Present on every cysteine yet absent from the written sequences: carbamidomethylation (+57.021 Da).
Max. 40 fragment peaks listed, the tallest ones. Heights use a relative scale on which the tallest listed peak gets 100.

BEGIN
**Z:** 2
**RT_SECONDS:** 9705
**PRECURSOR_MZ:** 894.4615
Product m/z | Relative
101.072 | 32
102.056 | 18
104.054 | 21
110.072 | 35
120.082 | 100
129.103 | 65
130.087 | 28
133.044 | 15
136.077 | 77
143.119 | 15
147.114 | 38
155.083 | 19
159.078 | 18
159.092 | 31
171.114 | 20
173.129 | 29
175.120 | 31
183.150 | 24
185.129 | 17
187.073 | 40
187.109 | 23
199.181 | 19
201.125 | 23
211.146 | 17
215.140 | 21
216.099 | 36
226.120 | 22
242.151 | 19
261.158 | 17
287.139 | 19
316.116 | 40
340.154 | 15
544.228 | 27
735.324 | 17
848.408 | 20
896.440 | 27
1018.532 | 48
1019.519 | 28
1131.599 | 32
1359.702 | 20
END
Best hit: DAEIDIIGLLESDTQR
Confidence: 0.99
Monoisotopic mass: 1786.8949 Da
Precursor mass error: +7.6 ppm
Intensity explained: 30%
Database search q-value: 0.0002
From protein: Cwh43p (CWH43, A0A1D8PRY4)
Protein's organism: Candida albicans
Order taken from the database: D1-A2, G8-L9, E11-Q15
Assignments:
m/z 101.072: imm Q
m/z 102.056: imm E
m/z 159.078: a2
m/z 175.120: y1
m/z 187.073: b2
m/z 316.116: b3
m/z 544.228: b5
m/z 735.324: y6
m/z 848.408: y7
m/z 1018.532: y9
m/z 1131.599: y10
m/z 1359.702: y12

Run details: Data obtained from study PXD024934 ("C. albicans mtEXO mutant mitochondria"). Species: Candida albicans. Protease: trypsin. Fragment spectra were generated by HCD and measured on LTQ Orbitrap Elite.